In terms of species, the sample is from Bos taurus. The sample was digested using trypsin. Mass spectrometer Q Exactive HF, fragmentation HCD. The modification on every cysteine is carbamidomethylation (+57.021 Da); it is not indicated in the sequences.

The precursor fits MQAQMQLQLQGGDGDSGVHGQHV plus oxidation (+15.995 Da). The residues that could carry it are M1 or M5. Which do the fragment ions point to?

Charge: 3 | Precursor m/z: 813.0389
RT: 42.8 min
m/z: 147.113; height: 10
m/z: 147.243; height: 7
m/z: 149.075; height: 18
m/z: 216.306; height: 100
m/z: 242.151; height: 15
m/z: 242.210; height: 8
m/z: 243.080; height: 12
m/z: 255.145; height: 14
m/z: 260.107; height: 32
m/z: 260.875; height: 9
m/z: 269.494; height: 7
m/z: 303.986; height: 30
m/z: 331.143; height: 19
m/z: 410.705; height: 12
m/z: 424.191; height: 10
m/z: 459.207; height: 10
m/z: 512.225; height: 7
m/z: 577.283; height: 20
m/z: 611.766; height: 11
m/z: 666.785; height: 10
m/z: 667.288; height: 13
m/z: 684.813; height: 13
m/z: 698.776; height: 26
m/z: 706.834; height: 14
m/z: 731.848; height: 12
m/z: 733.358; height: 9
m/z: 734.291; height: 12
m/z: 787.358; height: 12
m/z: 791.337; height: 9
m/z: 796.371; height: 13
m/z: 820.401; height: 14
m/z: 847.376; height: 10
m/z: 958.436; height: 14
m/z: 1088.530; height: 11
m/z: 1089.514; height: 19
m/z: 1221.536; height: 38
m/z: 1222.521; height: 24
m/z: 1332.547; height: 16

MQAQM(ox)QLQLQGGDGDSGVHGQHV, with M5 as the site. When tested against b2 at 260.107, b3 at 331.143 and y21++ at 1089.514, the placement at M5 holds and the placement at M1 does not.

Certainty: confident, 99%
Explained peaks:
y2 +HV	255.145
y5 +HGQ	577.283
y8 +SGV	820.401
y8++	410.705
y13	1221.536
y15++ +LQ	731.848
y21++	1089.514
b2 +MQ	260.107
b3 +A	331.143
b4 +Q	459.207
b6 +M(ox)Q	734.291
b7 +L	847.376
b9 +QL	1088.530
y14-NH3	1332.547
y14-NH3++	666.785
y16-NH3++	787.358
b2-NH3	243.080
int. QL	242.151
y14-NH3++ isotope	667.288